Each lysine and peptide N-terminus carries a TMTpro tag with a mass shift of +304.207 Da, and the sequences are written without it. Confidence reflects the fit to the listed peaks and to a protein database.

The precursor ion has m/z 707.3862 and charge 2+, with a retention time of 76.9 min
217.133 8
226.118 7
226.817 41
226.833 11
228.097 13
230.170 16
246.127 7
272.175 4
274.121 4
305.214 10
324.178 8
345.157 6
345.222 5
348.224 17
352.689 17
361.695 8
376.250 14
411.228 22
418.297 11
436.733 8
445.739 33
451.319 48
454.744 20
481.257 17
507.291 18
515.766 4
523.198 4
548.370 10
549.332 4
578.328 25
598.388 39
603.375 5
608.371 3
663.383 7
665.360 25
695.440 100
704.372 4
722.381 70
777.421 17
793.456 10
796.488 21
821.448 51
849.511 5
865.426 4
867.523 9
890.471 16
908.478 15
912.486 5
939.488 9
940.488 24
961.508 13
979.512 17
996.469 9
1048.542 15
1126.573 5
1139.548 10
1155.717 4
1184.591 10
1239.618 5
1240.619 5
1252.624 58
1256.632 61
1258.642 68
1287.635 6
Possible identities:
  LMNNYWIR (0.90)
PTMs: only the fixed ones
Elemental formula: C59[13C]7H101N15[15N]2O15S
Calculated monoisotopic mass: 1412.7559 Da
Bond coverage: 6 of 7
Source protein: CBS domain-containing protein (Bd3203, Q6MIF6)
Location: 28-35
Species: Bdellovibrio bacteriovorus
Neutral mass: 1412.758 Da
Assigned peaks:
whole tag: 305.214
b1: 418.297
b2: 549.332
b3: 663.383
b4: 777.421
y6: 865.426
a5: 912.486
b5: 940.488
y7: 996.469
b6: 1126.573

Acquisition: The analysed material came from Bdellovibrio bacteriovorus HD100. Sample details: strain: HD100 and K-12 MG1655; material: cell pellet; genotype: wild type; medium: Ca/HEPES buffer. Protease: trypsin. Acquisition was done on Orbitrap Fusion Lumos.